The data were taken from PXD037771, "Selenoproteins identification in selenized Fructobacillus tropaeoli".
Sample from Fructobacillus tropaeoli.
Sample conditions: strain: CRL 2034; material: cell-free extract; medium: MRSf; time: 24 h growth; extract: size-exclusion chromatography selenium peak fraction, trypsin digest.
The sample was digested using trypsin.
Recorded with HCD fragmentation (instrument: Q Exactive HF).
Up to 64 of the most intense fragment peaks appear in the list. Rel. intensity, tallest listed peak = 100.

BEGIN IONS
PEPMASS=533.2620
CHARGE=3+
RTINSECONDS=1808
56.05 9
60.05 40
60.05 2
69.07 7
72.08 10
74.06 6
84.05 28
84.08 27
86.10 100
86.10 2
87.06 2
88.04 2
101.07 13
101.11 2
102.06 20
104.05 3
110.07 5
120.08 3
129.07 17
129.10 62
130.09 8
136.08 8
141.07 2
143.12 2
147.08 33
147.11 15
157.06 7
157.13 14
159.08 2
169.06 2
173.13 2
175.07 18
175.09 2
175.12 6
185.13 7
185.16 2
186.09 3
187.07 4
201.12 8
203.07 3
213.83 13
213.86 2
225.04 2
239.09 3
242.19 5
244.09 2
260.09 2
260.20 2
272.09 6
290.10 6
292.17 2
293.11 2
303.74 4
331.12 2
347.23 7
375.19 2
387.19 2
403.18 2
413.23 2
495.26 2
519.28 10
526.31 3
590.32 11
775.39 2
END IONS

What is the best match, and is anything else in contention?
{"SSDIKYEGQAGDSLK": "high"}

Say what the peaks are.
{"a1": 60.05, "y1++": 74.06, "imm. E-H2O": 84.05, "imm. K-NH3": 84.08, "imm. L/I": 86.10, "imm. D": 88.04, "imm. Q": 101.07, "imm. K": 101.11, "imm. E": 102.06, "int. AG": 129.07, "y1-H2O": 129.10, "y1-NH3": 130.09, "imm. Y": 136.08, "a2": 147.08, "y1": 147.11, "b2-H2O": 157.06, "int. EG-CO": 159.08, "int. EG-H2O": 169.06, "int. SL-CO": 173.13, "b2": 175.07, "int. GQ": 186.09, "int. EG": 187.07, "int. SL": 201.12, "int. SD": 203.07, "y2-H2O": 242.19, "int. AGD": 244.09, "int. GDS": 260.09, "y2": 260.20, "b3-H2O": 272.09, "b3": 290.10, "int. KY": 292.17, "int. YE": 293.11, "y3": 347.23, "a4": 375.19, "b4": 403.18, "y5": 519.28, "y6": 590.32, "y8": 775.39}

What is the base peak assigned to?
Ion imm. L/I is the peak at m/z 86.10: the immonium ion of leucine or isoleucine.